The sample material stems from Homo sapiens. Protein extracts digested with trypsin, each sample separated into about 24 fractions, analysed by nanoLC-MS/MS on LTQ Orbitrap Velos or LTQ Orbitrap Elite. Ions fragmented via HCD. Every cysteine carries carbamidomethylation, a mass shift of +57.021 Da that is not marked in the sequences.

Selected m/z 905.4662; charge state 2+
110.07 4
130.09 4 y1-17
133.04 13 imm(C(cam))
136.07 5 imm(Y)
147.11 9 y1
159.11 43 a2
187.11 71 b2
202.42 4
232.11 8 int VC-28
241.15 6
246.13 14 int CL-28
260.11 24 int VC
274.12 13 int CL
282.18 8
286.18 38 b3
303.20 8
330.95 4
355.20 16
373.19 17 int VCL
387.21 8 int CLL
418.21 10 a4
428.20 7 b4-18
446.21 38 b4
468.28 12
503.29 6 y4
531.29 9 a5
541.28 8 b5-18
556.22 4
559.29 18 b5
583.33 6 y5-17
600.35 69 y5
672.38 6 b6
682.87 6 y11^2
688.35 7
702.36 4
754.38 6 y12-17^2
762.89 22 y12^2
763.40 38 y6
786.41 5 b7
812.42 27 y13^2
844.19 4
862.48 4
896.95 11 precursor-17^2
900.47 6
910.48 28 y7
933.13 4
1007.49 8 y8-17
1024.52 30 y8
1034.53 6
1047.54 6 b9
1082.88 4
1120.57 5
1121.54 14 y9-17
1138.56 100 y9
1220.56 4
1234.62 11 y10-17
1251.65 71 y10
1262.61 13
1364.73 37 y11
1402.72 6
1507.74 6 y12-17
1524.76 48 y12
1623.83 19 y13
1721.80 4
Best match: SVVCLLNNFYPREAK (confidence 99%)
Molecular formula: C81H128N22O23S; Monoisotopic mass: 1808.9243 Da; Precursor error: -3.6 ppm; Intensity explained: 88%; Neutral mass: 1808.918 Da; Order not shown by the fragments: S1-V2, R12-A14